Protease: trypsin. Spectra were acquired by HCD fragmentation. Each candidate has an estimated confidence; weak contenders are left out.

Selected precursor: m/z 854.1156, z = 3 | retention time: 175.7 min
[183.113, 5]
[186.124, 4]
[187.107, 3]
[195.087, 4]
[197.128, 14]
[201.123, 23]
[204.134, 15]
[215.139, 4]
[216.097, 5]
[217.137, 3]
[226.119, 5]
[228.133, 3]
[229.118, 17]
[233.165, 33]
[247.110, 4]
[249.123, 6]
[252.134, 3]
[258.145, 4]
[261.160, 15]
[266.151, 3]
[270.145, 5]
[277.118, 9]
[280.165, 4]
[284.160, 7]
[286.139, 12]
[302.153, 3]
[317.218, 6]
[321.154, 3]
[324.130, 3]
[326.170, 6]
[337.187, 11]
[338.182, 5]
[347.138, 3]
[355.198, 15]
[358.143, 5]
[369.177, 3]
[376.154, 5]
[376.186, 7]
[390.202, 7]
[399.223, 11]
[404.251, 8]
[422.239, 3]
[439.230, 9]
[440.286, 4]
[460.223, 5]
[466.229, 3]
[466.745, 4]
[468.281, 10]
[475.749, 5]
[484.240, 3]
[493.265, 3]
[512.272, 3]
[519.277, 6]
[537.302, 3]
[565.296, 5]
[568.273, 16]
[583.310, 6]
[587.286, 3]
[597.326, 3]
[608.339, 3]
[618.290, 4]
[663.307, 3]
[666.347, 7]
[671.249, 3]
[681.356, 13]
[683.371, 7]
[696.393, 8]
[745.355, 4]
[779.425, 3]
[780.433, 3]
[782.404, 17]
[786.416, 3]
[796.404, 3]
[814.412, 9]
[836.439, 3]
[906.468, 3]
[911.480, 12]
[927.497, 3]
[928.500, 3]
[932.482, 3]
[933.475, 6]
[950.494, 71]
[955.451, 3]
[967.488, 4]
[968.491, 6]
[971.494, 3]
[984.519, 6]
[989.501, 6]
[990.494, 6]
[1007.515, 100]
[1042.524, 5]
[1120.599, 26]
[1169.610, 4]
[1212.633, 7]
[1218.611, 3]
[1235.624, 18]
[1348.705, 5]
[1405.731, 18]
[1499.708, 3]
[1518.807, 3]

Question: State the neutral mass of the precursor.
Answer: The m/z less the proton mass (1.00728), all multiplied by 3, is 2559.325 Da.

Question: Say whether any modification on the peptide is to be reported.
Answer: No modification to report.

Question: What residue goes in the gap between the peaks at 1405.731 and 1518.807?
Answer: The two peaks differ by 113.076; this matches leucine or isoleucine (L/I), residue mass 113.084.

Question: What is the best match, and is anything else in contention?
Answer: VEPVSAISAGMIGLDIGPATIETYR, probability 99%

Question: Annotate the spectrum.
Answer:
187.107 → internal VS
197.128 → internal PV
201.123 → a2
215.139 → internal TI
216.097 → internal SAG
226.119 → internal GPA
229.118 → b2
252.134 → internal PAT-18
258.145 → internal VSA
266.151 → internal PVS-18
270.145 → internal PAT
284.160 → internal PVS
286.139 → internal GLD
302.153 → internal GMI
321.154 → y2-17
326.170 → b3
338.182 → y2
347.138 → internal SAGM
355.198 → internal PVSA
399.223 → internal IGLD
439.230 → y3
466.745 → y8-18^2
468.281 → internal PVSAI
475.749 → y8^2
512.272 → b5
565.296 → b6-18
568.273 → y4
583.310 → b6
666.347 → y12-17^2
681.356 → y5
696.393 → b7
782.404 → y6
911.480 → b10
932.482 → y8-18
933.475 → y8-17
950.494 → y8
990.494 → y9-17
1007.515 → y9
1042.524 → b11
1120.599 → y10
1212.633 → b13
1235.624 → y11
1348.705 → y12
1405.731 → y13
1518.807 → y14
Likely also present: IFEVM[+15.9949]VEGHWETVGM[+15.9949]LFDSLGK (3+, m/z 852.74): y2 204.134, b2 261.160, y3 317.218, b3 390.202, y4 404.251, y5 519.277, y7 779.425